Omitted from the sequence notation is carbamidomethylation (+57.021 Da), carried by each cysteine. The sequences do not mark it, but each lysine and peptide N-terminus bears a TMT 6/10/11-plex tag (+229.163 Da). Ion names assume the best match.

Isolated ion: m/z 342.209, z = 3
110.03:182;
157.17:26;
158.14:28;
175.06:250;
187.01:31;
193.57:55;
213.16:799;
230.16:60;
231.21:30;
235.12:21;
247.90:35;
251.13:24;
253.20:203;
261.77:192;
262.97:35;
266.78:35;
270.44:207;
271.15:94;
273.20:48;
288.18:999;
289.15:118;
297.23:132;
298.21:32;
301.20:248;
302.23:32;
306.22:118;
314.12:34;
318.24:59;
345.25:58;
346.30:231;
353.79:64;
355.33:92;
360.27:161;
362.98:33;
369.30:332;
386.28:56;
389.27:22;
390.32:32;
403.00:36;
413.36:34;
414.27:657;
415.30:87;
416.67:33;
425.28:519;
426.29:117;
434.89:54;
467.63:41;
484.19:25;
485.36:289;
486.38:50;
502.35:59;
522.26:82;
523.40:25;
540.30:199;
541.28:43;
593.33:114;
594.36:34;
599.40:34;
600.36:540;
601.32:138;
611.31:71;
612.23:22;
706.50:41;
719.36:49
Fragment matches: 175.06 [y1 +R] | 288.18 [y2 +I] | 425.28 [y3 +H] | 213.16 [y3^2] | 540.30 [y4 +D] | 611.31 [y5 +A] | 306.22 [y5^2] | 301.20 [b1 +A] | 414.27 [b2 +I] | 485.36 [b3 +A] | 600.36 [b4 +D] | 369.30 [b5^2 +H] | 522.26 [y4-H2O] | 261.77 [y4-H2O^2] | 593.33 [y5-H2O] | 297.23 [y5-H2O^2] | 719.36 [b5-H2O] | 360.27 [b5-H2O^2] | 273.20 [a1] | 386.28 [a2] | 110.03 [Imm-H] | 415.30 [b2 M+1] | 426.29 [y3 M+1] | 486.38 [b3 M+1] | 523.40 [y4-H2O M+1] | 541.28 [y4 M+1] | 594.36 [y5-H2O M+1] | 601.32 [b4 M+1] | 612.23 [y5 M+1]
Match: AIADHIR, 0.99
Calculated mass: 1023.6028 Da
Explained intensity: 76%
Bond coverage: 6 of 6
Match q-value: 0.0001
Source protein: Malate dehydrogenase, cytoplasmic (Mdh1, P14152)
Species: Mus musculus
Residues the ladder does not order: none

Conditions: Organism of origin: Mus musculus. Recorded for this sample: strain: C57BL/6 background; material: tibialis anterior muscle; health: mixed: healthy and Duchenne muscular dystrophy models; time: 80 weeks of age; multiplexed genotypes: wild type, mdx, mdx52 (3 mice each). Protease: trypsin. MS instrument: Q Exactive | fragmentation: CID. The fragment scans are low resolution (about ±0.5 m/z).